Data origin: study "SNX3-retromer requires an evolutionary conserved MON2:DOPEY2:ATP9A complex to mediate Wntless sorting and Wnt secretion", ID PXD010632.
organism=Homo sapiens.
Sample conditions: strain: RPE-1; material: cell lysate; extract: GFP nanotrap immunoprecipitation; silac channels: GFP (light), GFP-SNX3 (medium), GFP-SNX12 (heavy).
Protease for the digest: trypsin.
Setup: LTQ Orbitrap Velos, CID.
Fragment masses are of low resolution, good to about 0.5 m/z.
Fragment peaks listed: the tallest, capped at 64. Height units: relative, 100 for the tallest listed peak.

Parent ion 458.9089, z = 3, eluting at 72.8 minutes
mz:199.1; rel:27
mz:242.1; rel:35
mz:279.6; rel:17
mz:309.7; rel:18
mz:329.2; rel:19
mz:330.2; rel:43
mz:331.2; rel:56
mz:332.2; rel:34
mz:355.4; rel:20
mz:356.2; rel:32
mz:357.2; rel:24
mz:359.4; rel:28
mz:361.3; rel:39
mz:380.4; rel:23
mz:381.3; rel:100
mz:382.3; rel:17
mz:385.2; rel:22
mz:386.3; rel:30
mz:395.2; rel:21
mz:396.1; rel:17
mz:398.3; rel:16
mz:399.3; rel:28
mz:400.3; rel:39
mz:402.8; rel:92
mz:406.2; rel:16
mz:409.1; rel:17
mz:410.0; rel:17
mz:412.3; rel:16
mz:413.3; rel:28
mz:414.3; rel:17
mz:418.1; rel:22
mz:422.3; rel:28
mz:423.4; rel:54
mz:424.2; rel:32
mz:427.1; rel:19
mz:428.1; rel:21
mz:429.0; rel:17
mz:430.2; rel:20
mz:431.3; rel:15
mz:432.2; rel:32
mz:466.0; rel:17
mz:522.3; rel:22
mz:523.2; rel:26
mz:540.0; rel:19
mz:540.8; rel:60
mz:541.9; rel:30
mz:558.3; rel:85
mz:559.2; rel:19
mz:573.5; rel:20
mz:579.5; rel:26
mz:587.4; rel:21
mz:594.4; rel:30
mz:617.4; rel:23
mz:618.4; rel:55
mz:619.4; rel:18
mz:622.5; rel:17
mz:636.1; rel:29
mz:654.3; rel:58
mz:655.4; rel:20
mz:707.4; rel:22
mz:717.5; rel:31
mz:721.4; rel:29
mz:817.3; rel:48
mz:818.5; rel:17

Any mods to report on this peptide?
Yes. The peptide carries the following: oxidation on M11 and a heavy SILAC label on R12.

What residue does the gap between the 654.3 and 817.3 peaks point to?
With a residue mass of 163.1, tyrosine (Y) matches the gap of 163.0.

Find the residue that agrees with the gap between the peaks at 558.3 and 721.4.
The gap equals 163.1 and corresponds to tyrosine (Y), which has a residue mass of 163.1.

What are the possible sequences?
{"SHASASLYLLM(+15.99)R(+10.01)": "95%"}

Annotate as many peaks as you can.
ion	m/z
y5^2	361.3
b9^2	466.0
b10^2	522.3
y4	558.3
y4 isotope	559.2
b7	654.3
b7 isotope	655.4
y5	721.4
b8	817.3
b8 isotope	818.5